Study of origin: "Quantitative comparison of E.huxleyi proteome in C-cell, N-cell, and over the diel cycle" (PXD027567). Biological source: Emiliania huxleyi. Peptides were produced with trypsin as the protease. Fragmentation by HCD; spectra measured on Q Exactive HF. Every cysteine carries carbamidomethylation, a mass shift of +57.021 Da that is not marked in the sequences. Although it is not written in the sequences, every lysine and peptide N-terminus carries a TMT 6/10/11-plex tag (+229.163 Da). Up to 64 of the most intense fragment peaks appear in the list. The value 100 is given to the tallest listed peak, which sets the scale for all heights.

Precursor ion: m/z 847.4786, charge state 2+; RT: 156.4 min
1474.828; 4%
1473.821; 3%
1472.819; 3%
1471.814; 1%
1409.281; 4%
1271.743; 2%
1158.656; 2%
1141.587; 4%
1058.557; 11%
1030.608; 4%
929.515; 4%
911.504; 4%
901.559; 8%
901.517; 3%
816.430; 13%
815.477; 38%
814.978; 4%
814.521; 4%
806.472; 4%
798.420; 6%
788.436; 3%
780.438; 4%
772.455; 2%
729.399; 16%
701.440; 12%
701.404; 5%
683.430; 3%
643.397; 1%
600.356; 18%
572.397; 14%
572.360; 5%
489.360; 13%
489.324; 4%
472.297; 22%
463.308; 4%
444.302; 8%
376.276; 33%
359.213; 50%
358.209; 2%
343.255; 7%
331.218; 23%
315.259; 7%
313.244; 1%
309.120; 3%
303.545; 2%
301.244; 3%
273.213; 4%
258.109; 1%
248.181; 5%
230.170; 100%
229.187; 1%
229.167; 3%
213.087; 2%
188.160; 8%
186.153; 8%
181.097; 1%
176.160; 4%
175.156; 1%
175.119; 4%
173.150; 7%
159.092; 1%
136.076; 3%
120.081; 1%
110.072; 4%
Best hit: ELQESIEM(+15.99)LK, probability 99%
Modified residues: oxidation on M8
Molecular formula: C68[13C]8H130N14[15N]2O24S
Error: +3.1 ppm
Share of listed intensity explained: 77%
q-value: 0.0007
Protein match: Uncharacterized protein (EMIHUDRAFT_237243, R1EYP9)
Position in protein: 36-45
Observed mass: 1692.943 Da
Ion assignments: cleaved tag (230.170); int QE (258.109); a_1 (331.218); b_1 (359.213); y_1 (376.276); a_2 (444.302); b_2 (472.297); y_2 (489.360); a_3 (572.360); y_3-CH4SO (572.397); b_3 (600.356); a_4 (701.404); y_4-CH4SO (701.440); b_4 (729.399); a_5 (788.436); b_5-H2O (798.420); y_5-CH4SO (814.521); precursor-CH4SO 2+ (815.477); b_5 (816.430); a_6 (901.517); y_6-CH4SO (901.559); b_6-H2O (911.504); b_6 (929.515); b_7 (1058.557); b_8-CH4SO (1141.587); y_8-CH4SO (1158.656); y_9-CH4SO (1271.743)